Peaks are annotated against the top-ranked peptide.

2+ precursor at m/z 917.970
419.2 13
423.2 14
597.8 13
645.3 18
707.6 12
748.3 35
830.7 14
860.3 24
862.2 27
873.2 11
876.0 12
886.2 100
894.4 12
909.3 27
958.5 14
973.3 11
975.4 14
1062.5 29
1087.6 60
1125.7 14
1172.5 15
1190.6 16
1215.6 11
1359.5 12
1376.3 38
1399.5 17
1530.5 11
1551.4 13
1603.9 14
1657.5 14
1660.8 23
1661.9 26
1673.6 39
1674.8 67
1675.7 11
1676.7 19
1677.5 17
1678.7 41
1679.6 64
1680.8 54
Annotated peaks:
645.3 y6
860.3 y8 +SQ
973.3 y9 +L
1087.6 y10 +N
1215.6 y11 +Q
419.2 b1 +[+304.2054]-N
748.3 b4 +NSQ
862.2 b5 +N
975.4 b6 +L
1062.5 b7 +S
1190.6 b8 +Q
1376.3 b10 +GE
1660.8 b13 +GNI
958.5 b6-NH3
1172.5 b8-H2O
1359.5 b10-NH3
1530.5 b12-NH3
1661.9 b13 isotope
Suggested sequence: [+304.2054]-NNSQNLSQGEGNIR
Estimated confidence: near certain
Modifications: an iTRAQ 8-plex tag on the N-terminus | Intensity explained: 40% | Backbone bonds with an ion: 9 of 13 | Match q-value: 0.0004 | Source protein: DNA replication licensing factor MCM4 (MCM4, P30665) | Observed mass: 1833.925 Da | Stretches of unproven order: N2-S3, G9-E10, G11-I13

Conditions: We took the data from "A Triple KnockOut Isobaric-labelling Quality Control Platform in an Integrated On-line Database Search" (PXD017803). Sample origin: Saccharomyces cerevisiae. Proteins were subjected to digestion with trypsin. Tandem mass spectra were obtained by CID. Expect fragment mass errors of up to 0.5 m/z.